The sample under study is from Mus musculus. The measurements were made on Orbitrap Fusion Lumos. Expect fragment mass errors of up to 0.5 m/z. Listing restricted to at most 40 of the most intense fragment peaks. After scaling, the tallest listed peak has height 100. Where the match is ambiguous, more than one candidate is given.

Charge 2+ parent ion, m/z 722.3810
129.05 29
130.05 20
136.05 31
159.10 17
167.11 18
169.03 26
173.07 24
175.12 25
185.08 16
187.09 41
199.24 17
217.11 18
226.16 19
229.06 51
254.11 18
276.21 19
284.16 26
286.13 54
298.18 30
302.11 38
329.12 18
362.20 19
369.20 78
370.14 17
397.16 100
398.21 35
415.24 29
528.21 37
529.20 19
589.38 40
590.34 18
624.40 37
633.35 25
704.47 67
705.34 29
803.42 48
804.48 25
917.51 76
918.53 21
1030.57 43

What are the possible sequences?
(-nh3)-QADVMIVAGTLTNK
Reliability: 99%

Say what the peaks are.
397.16 b4 | 369.20 a4 | 704.47 y7 | 803.42 y8 | 1030.57 y10-NH3 | 528.21 b5 | 398.21 b4 isotope | 298.18 b3 | 705.34 y7 isotope | 129.05 y1-H2O | 804.48 y8 isotope | 633.35 y6 | 362.20 y3

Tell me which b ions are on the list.
b3, b4 and b5.

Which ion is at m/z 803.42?
The peak at m/z 803.42 is the ion y8, which here means the last 8 residues (VAGTLTNK), charge 1+.

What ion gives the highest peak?
The ion at m/z 397.16 is b4, corresponding to the first 4 residues (QADV), charge 1+.

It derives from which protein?
NADH dehydrogenase [ubiquinone] iron-sulfur protein 7, mitochondrial (Ndufs7, Q9DC70), residues 127 to 140.